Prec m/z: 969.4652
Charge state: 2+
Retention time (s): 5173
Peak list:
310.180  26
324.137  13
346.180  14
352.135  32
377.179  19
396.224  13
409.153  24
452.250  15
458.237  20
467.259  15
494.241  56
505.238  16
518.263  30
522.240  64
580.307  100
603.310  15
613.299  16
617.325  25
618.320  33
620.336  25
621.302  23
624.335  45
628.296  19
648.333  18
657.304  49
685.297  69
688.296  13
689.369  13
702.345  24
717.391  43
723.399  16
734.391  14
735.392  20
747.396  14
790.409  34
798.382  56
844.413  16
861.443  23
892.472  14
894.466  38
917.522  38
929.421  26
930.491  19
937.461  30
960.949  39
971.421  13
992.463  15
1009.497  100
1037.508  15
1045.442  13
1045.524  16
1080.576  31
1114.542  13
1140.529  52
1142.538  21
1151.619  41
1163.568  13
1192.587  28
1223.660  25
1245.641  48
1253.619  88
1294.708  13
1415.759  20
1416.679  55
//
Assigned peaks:
| m/z | ion |
|---|---|
| 310.18 | y2 |
| 324.14 | a3 |
| 352.14 | b3 |
| 409.15 | b4 |
| 458.24 | b5-CH4SO |
| 494.24 | a5 |
| 522.24 | b5 |
| 621.30 | b6-CH4SO |
| 624.34 | y5 |
| 657.30 | a6 |
| 685.30 | b6 |
| 723.40 | y6 |
| 734.39 | b7-CH4SO |
| 798.38 | b7 |
| 894.47 | y8 |
| 929.42 | b8 |
| 937.46 | parent-CH4SO^2 |
| 960.95 | parent-NH3^2 |
| 992.46 | y9-NH3 |
| 1009.50 | y9 |
| 1140.53 | y10 |
| 1253.62 | y11 |
| 1416.68 | y12 |
Likeliest peptide: M[+15.9949]GFGLYLMDGNVSNIYK
Match confidence: secure
Modifications: oxidation on M1 | Monoisotopic mass: 1936.9063 Da | Mass error: +4.9 ppm | Explained intensity: 50% | Bonds covered: 10 of 16 | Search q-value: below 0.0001 | Protein: Cytoplasmic FMR1-interacting protein 2 (CYFIP2, Q96F07) | Organism: Homo sapiens | Neutral mass: 1936.916 Da | Termini: one end was not made by the enzyme | Order taken from the database: M1-F3, G10-N11, S13-I15, Y16-K17

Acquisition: The biological material was derived from Homo sapiens. The sample: material: cerebral cortex; clinical group: chronic traumatic encephalopathy; extract: sarkosyl-insoluble fraction. The protein sample was treated with trypsin for digestion. For these measurements the instrument was timsTOF Pro.